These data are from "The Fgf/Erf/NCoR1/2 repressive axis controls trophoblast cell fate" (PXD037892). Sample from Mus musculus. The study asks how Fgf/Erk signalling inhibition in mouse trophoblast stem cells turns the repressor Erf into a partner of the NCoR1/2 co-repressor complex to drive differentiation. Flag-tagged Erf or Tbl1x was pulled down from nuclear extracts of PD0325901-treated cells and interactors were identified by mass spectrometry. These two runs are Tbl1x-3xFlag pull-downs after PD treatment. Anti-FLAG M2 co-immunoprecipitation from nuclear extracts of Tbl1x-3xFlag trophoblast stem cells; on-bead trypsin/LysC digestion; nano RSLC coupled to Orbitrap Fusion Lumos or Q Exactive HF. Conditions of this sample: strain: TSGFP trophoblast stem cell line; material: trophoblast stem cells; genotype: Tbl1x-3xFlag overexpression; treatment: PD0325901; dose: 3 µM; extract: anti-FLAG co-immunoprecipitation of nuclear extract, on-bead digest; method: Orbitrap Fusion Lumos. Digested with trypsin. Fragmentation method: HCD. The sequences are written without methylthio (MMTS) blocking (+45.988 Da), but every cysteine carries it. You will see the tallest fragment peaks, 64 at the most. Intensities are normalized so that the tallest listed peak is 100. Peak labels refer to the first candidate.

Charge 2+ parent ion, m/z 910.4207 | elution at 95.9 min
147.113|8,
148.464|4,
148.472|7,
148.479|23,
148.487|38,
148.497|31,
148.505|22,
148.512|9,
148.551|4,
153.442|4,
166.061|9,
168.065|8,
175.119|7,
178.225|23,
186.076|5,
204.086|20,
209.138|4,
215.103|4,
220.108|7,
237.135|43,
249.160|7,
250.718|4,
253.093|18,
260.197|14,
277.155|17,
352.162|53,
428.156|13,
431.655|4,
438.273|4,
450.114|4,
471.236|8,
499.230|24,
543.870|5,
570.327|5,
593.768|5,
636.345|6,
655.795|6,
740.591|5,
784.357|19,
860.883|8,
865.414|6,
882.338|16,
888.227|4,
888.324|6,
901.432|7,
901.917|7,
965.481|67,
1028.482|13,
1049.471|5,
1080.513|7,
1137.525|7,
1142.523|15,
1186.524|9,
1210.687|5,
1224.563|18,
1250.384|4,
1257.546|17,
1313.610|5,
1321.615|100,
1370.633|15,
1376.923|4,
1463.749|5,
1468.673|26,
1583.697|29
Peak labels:
175.119 → y1 +R
636.345 → y5
965.481 → y10
1080.513 → y11 +N(deam)
1137.525 → y12 +G
1224.563 → y13 +S
1321.615 → y14 +P
1468.673 → y15 +F
1583.697 → y16 +D
860.883 → y17^2+ +H
237.135 → b2 +VH
352.162 → b3 +D
499.230 → b4 +F
209.138 → a2
471.236 → a4
901.917 → p-17^2+
253.093 → internal HD
Proposed sequence: VHDFPSGN(deam)GAGGSFSLNR, probability 99%
Molecular formula: C78H114N24O27 | Calculated mass: 1818.8285 Da | Precursor mass error: -0.9 ppm | Bonds covered: 10 of 17 | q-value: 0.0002 | Protein match: E3 ubiquitin-protein ligase TRIP12 (Trip12, G5E870) | Position in protein: 1269-1286 | Measured neutral mass: 1818.827 Da